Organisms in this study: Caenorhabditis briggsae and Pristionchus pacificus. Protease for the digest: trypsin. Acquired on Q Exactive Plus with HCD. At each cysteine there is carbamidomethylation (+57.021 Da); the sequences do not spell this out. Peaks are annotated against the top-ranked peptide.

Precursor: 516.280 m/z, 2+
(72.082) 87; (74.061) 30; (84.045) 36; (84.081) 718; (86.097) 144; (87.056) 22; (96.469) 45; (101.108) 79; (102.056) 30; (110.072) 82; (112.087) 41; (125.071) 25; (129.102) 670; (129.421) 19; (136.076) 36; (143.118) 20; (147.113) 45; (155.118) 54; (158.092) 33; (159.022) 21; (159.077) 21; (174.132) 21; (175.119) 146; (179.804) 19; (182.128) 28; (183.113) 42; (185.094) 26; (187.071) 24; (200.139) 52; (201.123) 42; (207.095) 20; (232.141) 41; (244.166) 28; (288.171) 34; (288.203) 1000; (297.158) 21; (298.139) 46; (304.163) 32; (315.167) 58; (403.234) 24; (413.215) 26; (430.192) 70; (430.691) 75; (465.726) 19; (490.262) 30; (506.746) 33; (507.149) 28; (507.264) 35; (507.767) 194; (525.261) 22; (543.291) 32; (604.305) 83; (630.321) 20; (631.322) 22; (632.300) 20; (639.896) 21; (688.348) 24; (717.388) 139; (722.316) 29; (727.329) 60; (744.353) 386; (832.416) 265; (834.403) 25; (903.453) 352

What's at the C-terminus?
Arginine (R).

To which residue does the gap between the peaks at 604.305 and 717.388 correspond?
That is a gap of 113.083, so it matches leucine or isoleucine (L/I) (residue mass 113.084).

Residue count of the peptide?
9 residues long.

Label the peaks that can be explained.
84.081 [K-NH3 immonium], 86.097 [L/I immonium], 87.056 [N immonium], 101.108 [a1], 112.087 [R-NH3 immonium], 158.092 [y1-NH3], 159.077 [int(AD-CO)], 175.119 [y1], 182.128 [b2-H2O], 183.113 [b2-NH3], 187.071 [int(AD)], 200.139 [b2], 288.203 [y2], 297.158 [b3-H2O], 298.139 [b3-NH3], 315.167 [b3], 403.234 [y3], 430.192 [int(DLNS)], 490.262 [y4], 507.767 [prec-NH3++], 525.261 [b5-NH3], 604.305 [y5], 717.388 [y6], 727.329 [b7-NH3], 744.353 [b7], 832.416 [y7], 903.453 [y8]

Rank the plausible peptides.
KADLNSDIR
Conf.: almost certain
Alternatives: none found

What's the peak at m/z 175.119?
The peak at m/z 175.119 is the ion y1, which here means the last residue (R), charge 1+.

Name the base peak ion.
Peak m/z 288.203 -> y2: the last 2 residues (IR), charge 1+.

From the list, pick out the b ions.
b2, b3 and b7.

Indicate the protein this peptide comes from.
Adenylate kinase (WBGene00106954, A0A2A6D033, Pristionchus pacificus), residues 957 to 965.